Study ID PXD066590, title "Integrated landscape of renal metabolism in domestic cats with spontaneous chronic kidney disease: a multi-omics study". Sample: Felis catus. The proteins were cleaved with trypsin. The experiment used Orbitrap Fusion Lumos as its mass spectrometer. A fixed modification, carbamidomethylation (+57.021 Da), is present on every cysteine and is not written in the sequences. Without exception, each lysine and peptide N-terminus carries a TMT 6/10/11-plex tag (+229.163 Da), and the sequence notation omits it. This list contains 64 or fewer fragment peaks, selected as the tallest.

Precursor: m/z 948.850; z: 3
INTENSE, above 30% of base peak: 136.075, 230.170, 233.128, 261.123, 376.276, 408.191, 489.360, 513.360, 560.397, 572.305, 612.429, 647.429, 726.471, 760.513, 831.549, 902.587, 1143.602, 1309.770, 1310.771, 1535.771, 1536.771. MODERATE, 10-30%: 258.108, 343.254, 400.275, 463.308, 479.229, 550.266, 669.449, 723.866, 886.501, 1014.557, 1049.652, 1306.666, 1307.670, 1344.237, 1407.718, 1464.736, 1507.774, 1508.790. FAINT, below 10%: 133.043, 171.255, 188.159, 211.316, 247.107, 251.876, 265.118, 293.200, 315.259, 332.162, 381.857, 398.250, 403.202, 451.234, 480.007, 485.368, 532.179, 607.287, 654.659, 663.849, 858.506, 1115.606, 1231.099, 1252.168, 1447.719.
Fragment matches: y1 = 376.28 | y2 = 489.36 | y3 = 560.40 | y4 = 647.43 | y5 = 760.51 | y6 = 831.55 | y7 = 902.59 | y8 = 1049.65 | y10 = 1309.77 | b1 = 343.25 | b2 = 400.28 | b3 = 513.36 | b4 = 612.43 | b5 = 669.45 | b6 = 726.47 | b7 = 886.50 | b8 = 1014.56 | b9 = 1143.60 | b10 = 1306.67 | b11 = 1407.72 | b12 = 1464.74 | b13 = 1535.77 | b12-NH3 = 1447.72 | a1 = 315.26 | a3 = 485.37 | a7 = 858.51 | a9 = 1115.61 | a13 = 1507.77 | int(PY-CO) = 233.13 | int(YT-H2O) = 247.11 | int(QE) = 258.11 | int(PY) = 261.12 | int(YT) = 265.12 | int(APY) = 332.16 | int(PYF) = 408.19 | int(APYF) = 479.23 | int(PYFAA) = 550.27 | immonium C(cam) = 133.04 | immonium Y = 136.08 | intact tag = 230.17 | b10 M+1 = 1307.67 | y10 M+1 = 1310.77 | a13 M+1 = 1508.79 | b13 M+1 = 1536.77
Sequence: IGIVGGCQEYTGAPYFAAISALK [99%]
Modifications: only the fixed ones
Intensity explained: 87%
Bonds covered: 21 of 22
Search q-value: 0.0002
Protein match: ATP-dependent (S)-NAD(P)H-hydrate dehydratase (CARKD, A0ABI7WH67)
Order not shown by the fragments: P14-Y15